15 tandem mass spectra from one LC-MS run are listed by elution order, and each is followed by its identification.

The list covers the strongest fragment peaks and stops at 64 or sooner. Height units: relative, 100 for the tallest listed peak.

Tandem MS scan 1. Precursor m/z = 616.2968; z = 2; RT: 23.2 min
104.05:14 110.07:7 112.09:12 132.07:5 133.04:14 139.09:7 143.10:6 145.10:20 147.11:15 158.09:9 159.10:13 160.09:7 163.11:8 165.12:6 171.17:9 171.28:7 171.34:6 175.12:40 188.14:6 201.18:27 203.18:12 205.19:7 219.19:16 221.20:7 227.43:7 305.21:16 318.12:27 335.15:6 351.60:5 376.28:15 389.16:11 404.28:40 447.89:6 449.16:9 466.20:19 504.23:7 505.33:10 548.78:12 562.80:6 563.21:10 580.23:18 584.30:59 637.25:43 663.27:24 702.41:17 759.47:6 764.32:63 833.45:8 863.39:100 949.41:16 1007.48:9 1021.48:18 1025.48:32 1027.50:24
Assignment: (itraq8)-VTM(ox)NMC(cam)R (firm)
Fragment annotation: 175.12 y1, 335.15 y2, 466.20 y3, 580.23 y4, 404.28 b1, 505.33 b2, 158.09 y1-NH3, 318.12 y2-NH3, 449.16 y3-NH3, 563.21 y4-NH3, 663.27 y5-CH4SO, 764.32 y6-CH4SO, 702.41 b4-CH4SO, 833.45 b5-CH4SO, 376.28 a1, 584.30 precursor-CH4SO^2+, 104.05 imm. M, 112.09 imm. R-NH3, 133.04 imm. C(cam), 305.21 cleaved tag

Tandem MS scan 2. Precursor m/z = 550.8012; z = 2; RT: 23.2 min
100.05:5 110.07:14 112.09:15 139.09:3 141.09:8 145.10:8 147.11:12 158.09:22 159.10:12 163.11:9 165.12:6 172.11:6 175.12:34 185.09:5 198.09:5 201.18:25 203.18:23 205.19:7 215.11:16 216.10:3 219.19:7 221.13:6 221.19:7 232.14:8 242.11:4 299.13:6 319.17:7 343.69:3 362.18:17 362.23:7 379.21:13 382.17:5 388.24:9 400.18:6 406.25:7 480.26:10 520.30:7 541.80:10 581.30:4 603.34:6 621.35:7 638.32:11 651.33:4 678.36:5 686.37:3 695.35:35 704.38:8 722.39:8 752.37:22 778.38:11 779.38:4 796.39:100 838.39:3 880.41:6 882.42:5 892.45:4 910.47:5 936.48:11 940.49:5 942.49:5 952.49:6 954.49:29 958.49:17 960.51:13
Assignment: (itraq8)-TGGTTFGR (firm)
Fragment annotation: 175.12 y1, 232.14 y2, 379.21 y3, 480.26 y4, 581.30 y5, 638.32 y6, 695.35 y7, 520.30 b3, 621.35 b4, 722.39 b5, 158.09 y1-NH3, 215.11 y2-NH3, 362.18 y3-NH3, 603.34 b4-H2O, 541.80 precursor-H2O^2+, 198.09 internal-GGT-H2O, 216.10 internal-GGT, 112.09 imm. R-NH3

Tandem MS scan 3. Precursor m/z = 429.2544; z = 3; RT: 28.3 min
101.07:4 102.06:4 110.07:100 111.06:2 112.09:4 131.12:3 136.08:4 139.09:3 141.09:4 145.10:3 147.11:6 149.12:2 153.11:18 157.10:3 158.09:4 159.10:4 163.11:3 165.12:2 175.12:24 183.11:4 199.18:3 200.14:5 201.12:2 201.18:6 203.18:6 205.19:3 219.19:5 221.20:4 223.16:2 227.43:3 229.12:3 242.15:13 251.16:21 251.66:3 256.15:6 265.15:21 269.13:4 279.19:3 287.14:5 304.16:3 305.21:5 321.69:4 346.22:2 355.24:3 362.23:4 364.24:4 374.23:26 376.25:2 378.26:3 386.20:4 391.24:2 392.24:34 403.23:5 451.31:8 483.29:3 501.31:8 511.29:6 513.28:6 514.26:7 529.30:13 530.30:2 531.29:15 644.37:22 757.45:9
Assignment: (itraq8)-SHLIQVER (firm)
Fragment annotation: 175.12 y1, 304.16 y2, 403.23 y3, 531.29 y4, 644.37 y5, 757.45 y6, 392.24 b1, 529.30 b2, 265.15 b2^2+, 321.69 b3^2+, 158.09 y1-NH3, 287.14 y2-NH3, 386.20 y3-NH3, 513.28 y4-H2O, 514.26 y4-NH3, 511.29 b2-H2O, 256.15 b2-H2O^2+, 483.29 b6-NH3^2+, 364.24 a1, 501.31 a2, 201.12 internal-VE-CO, 229.12 internal-VE, 242.15 internal-IQ, 101.07 imm. Q, 102.06 imm. E, 110.07 imm. H, 112.09 imm. R-NH3

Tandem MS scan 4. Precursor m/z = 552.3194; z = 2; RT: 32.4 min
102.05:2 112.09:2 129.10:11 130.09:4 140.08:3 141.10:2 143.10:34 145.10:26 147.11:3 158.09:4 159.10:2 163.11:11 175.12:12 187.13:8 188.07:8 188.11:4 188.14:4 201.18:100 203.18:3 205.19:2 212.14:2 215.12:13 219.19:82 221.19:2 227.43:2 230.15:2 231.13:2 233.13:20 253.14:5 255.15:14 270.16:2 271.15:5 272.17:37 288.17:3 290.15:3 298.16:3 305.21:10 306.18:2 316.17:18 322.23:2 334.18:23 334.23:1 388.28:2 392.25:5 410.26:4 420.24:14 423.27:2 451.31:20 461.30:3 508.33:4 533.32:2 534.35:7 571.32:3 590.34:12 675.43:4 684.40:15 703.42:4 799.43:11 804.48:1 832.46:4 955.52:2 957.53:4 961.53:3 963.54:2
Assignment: (itraq8)-DLGLEPR (firm)
Fragment annotation: 175.12 y1, 272.17 y2, 571.32 y5, 684.40 y6, 420.24 b1, 533.32 b2, 590.34 b3, 703.42 b4, 832.46 b5, 158.09 y1-NH3, 255.15 y2-NH3, 392.25 a1, 675.43 a4, 102.05 imm. E, 112.09 imm. R-NH3

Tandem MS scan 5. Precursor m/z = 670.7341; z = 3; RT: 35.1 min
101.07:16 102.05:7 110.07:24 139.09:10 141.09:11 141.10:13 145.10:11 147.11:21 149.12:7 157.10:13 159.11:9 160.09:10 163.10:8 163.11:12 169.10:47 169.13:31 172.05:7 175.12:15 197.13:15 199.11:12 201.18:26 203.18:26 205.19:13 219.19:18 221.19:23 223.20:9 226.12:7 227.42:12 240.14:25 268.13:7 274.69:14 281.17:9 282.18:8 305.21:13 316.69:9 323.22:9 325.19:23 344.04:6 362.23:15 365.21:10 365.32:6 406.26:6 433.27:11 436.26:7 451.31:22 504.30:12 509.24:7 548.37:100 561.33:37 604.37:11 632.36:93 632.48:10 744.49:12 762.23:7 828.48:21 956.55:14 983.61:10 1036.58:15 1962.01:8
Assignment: (itraq8)-GAAGAPVQAPAAPVPK(itraq8) (firm)
Fragment annotation: 451.31 y1, 548.37 y2, 274.69 y2^2+, 744.49 y4, 983.61 y7, 362.23 b1, 433.27 b2, 504.30 b3, 561.33 b4, 632.36 b5, 828.48 b7, 956.55 b8, 226.12 internal-GAP, 240.14 internal-APA, 325.19 internal-PVQ, 101.07 imm. Q, 305.21 cleaved tag

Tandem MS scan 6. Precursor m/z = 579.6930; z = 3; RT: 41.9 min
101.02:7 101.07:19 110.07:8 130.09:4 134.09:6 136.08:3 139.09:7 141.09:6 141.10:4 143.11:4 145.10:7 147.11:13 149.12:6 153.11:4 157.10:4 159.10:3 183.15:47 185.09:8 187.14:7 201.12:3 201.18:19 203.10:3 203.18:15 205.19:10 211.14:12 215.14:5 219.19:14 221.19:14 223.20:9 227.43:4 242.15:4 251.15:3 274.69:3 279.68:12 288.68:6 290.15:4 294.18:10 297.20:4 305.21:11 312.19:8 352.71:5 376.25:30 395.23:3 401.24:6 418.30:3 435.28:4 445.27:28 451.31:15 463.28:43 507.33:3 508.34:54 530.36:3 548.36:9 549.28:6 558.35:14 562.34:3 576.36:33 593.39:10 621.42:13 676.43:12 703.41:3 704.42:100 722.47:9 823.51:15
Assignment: (itraq8)-ASLQPITTLGK(itraq8) (firm)
Fragment annotation: 451.31 y1, 508.34 y2, 621.42 y3, 722.47 y4, 823.51 y5, 376.25 b1, 463.28 b2, 576.36 b3, 704.42 b4, 445.27 b2-H2O, 558.35 b3-H2O, 435.28 a2, 548.36 a3, 676.43 a4, 183.15 internal-PI-CO, 185.09 internal-TT-H2O, 201.12 internal-SL, 203.10 internal-TT, 211.14 internal-PI, 242.15 internal-LQ, 101.07 imm. Q, 305.21 cleaved tag

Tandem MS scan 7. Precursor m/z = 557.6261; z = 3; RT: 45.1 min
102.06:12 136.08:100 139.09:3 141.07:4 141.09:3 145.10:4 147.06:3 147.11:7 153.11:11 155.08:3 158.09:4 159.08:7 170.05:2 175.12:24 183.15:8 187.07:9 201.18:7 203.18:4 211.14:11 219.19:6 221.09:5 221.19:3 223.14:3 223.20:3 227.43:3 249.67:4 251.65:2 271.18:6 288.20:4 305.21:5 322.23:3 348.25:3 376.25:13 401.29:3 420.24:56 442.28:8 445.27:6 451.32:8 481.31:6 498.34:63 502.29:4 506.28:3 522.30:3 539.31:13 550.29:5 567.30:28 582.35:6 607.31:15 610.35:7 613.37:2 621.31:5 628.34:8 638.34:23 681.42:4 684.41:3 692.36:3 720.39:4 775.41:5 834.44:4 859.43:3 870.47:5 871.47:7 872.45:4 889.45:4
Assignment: (itraq8)-DFAYGEADPLIR (firm)
Fragment annotation: 175.12 y1, 288.20 y2, 401.29 y3, 498.34 y4, 249.67 y4^2+, 613.37 y5, 684.41 y6, 870.47 y8, 420.24 b1, 567.30 b2, 638.34 b3, 158.09 y1-NH3, 271.18 y2-NH3, 481.31 y4-NH3, 539.31 a2, 610.35 a3, 159.08 internal-GE-CO, 183.15 internal-PL-CO, 187.07 internal-GE, 211.14 internal-PL, 221.09 internal-YG, 102.06 imm. E, 136.08 imm. Y

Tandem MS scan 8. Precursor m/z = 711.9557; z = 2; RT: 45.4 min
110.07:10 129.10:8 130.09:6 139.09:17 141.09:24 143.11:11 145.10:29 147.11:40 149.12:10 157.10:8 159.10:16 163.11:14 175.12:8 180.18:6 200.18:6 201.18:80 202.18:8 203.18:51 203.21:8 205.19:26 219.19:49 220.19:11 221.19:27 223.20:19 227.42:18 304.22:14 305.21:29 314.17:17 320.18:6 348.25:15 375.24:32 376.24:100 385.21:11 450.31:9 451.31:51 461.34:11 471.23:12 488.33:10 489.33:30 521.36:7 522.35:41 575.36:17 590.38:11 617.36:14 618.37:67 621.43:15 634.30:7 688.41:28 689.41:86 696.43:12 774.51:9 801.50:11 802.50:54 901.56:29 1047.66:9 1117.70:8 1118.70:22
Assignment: (itraq8)-ALEALVAK(itraq8) (firm)
Fragment annotation: 451.31 y1, 522.35 y2, 621.43 y3, 1047.66 y7, 376.24 b1, 489.33 b2, 618.37 b3, 689.41 b4, 802.50 b5, 901.56 b6, 348.25 a1, 461.34 a2, 590.38 a3, 314.17 internal-LEA, 305.21 cleaved tag

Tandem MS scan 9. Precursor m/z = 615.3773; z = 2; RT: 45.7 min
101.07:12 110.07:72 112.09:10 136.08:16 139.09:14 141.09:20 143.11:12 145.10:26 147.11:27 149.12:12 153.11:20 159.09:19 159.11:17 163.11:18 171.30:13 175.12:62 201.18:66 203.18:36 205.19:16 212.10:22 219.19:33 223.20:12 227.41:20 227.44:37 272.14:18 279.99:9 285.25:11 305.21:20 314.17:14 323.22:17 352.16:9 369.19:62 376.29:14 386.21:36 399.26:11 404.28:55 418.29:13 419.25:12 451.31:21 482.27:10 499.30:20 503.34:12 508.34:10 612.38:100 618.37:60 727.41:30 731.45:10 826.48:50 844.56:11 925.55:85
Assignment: (itraq8)-VVDLLPNR (firm)
Fragment annotation: 175.12 y1, 386.21 y3, 499.30 y4, 612.38 y5, 727.41 y6, 826.48 y7, 404.28 b1, 503.34 b2, 618.37 b3, 731.45 b4, 272.14 y2-NH3, 369.19 y3-NH3, 482.27 y4-NH3, 376.29 a1, 112.09 imm. R-NH3, 305.21 cleaved tag

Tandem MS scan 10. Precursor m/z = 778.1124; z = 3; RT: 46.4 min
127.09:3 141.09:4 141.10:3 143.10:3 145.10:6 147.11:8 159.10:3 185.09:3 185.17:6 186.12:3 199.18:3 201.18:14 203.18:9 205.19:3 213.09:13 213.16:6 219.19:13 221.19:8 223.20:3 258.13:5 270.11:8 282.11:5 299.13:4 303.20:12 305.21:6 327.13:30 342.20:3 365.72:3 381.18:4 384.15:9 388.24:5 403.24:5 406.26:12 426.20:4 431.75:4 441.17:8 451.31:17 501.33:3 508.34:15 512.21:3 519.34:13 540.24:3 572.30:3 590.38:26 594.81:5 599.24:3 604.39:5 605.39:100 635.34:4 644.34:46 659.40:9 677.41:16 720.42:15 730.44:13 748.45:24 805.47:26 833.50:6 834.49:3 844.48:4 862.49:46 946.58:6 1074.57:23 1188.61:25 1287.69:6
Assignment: (itraq8)-TLASAGGPDNVVLLDPGK(itraq8) (firm)
Fragment annotation: 451.31 y1, 508.34 y2, 605.39 y3, 303.20 y3^2+, 720.42 y4, 833.50 y5, 946.58 y6, 406.26 b1, 519.34 b2, 590.38 b3, 677.41 b4, 748.45 b5, 805.47 b6, 862.49 b7, 1074.57 b9, 1188.61 b10, 1287.69 b11, 501.33 b2-H2O, 659.40 b4-H2O, 730.44 b5-H2O, 844.48 b7-H2O, 834.49 a7, 185.09 internal-PD-CO, 185.17 internal-VL-CO, 213.09 internal-PD, 213.16 internal-VL, 270.11 internal-GPD, 327.13 internal-PDN, 342.20 internal-LLD, 384.15 internal-GPDN, 305.21 cleaved tag

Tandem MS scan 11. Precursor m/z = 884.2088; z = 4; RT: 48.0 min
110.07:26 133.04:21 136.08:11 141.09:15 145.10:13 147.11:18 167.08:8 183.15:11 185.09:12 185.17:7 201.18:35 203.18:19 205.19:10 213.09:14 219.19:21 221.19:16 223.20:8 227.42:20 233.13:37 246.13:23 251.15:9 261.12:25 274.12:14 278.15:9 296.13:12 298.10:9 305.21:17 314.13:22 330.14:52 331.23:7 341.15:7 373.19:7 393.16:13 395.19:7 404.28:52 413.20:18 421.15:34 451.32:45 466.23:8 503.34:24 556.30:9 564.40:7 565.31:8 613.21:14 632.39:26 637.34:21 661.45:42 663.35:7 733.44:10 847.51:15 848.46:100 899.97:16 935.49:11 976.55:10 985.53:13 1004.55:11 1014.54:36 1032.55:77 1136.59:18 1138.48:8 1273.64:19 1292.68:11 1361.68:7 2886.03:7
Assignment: (itraq8)-VVETDPSPYC(cam)IVAPDTVIHC(cam)EGEPIK(itraq8) (firm)
Fragment annotation: 451.32 y1, 564.40 y2, 661.45 y3, 331.23 y3^2+, 847.51 y5, 976.55 y6, 1136.59 y7, 1273.64 y8, 637.34 y8^2+, 899.97 y13^2+, 935.49 y14^2+, 404.28 b1, 503.34 b2, 632.39 b3, 733.44 b4, 848.46 b5, 1032.55 b7, 1292.68 b9, 1014.54 b7-H2O, 1004.55 a7, 167.08 internal-PS-H2O, 185.09 internal-PS, 213.09 internal-DP, 233.13 internal-PY-CO, 246.13 internal-C(cam)I-CO, 251.15 internal-IH, 261.12 internal-PY, 274.12 internal-C(cam)I, 296.13 internal-TDP-H2O, 298.10 internal-HC(cam), 314.13 internal-TDP, 373.19 internal-C(cam)IV, 413.20 internal-PDTV, 421.15 internal-PYC(cam), 110.07 imm. H, 133.04 imm. C(cam), 136.08 imm. Y, 305.21 cleaved tag

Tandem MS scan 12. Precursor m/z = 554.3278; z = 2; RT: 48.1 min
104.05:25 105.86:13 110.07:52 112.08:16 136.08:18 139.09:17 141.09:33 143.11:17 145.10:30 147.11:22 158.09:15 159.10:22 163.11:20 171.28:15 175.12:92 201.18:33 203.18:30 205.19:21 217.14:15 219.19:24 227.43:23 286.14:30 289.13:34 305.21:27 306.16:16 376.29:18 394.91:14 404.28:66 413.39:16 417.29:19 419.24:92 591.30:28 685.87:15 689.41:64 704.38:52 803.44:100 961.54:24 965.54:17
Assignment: (itraq8)-VLGDLMR (good)
Fragment annotation: 175.12 y1, 306.16 y2, 419.24 y3, 591.30 y5, 704.38 y6, 404.28 b1, 689.41 b4, 158.09 y1-NH3, 289.13 y2-NH3, 376.29 a1, 286.14 internal-LGD, 104.05 imm. M

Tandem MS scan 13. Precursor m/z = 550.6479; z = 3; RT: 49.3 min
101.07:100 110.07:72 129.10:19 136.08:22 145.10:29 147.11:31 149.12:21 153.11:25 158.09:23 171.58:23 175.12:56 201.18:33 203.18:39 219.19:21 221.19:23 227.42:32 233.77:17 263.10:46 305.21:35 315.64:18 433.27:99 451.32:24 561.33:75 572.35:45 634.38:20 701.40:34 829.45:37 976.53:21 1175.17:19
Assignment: (itraq8)-QQLFQELQGVR (firm)
Fragment annotation: 175.12 y1, 572.35 y5, 701.40 y6, 829.45 y7, 433.27 b1, 561.33 b2, 158.09 y1-NH3, 101.07 imm. Q, 305.21 cleaved tag

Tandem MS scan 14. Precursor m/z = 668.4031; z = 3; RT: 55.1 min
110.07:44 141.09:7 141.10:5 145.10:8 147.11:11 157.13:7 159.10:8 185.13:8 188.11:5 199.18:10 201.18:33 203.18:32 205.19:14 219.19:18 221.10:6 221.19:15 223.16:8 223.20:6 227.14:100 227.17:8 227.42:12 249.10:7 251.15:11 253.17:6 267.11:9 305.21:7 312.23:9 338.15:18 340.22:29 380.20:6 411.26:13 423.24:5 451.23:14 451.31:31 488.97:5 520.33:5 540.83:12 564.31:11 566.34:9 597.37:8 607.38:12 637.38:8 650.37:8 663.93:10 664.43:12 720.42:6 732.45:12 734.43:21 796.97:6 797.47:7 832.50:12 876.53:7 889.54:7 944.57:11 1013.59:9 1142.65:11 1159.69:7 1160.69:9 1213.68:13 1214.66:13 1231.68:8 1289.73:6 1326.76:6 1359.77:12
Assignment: (ac)-ALLAEHLLRPLPADK(itraq8) (firm)
Fragment annotation: 451.31 y1, 566.34 y2, 637.38 y3, 734.43 y4, 944.57 y6, 607.38 y8^2+, 663.93 y9^2+, 732.45 y10^2+, 796.97 y11^2+, 832.50 y12^2+, 227.14 b2, 340.22 b3, 411.26 b4, 312.23 a3, 157.13 internal-LA-CO, 185.13 internal-LA, 199.18 internal-LL-CO, 223.16 internal-HL-CO, 227.17 internal-LL, 249.10 internal-EH-H2O, 251.15 internal-HL, 267.11 internal-EH, 338.15 internal-AEH, 380.20 internal-EHL, 451.23 internal-LAEH, 520.33 internal-HLLR, 110.07 imm. H, 305.21 cleaved tag, 664.43 y9^2+ isotope, 797.47 y11^2+ isotope

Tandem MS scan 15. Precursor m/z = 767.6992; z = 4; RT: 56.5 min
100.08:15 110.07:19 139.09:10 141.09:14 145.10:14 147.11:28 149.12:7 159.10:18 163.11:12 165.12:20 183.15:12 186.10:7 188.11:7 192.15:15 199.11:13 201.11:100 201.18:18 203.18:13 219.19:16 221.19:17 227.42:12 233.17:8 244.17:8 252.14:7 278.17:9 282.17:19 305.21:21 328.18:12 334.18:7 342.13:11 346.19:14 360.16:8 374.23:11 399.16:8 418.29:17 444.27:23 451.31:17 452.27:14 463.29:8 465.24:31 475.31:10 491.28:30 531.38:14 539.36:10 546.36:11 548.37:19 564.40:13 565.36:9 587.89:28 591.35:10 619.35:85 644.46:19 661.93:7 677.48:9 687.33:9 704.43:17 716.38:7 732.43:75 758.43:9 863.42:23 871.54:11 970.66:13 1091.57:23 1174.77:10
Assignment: (itraq8)-C(cam)PATEPLGGLSVFIFPPK(itraq8)PK(itraq8) (good)
Fragment annotation: 451.31 y1, 548.37 y2, 539.36 y4^2+, 1174.77 y5, 587.89 y5^2+, 465.24 b1, 863.42 b5, 305.21 cleaved tag

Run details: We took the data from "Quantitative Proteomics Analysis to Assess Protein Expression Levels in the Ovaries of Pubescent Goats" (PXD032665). Derived from Capra hircus. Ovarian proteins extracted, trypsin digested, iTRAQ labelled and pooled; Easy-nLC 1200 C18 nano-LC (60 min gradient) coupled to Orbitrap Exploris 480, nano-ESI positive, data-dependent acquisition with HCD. Recorded for this sample: strain: Anhui white goat; material: ovary; itraq mix: prepubertal and pubertal ovaries. The digest was prepared with trypsin.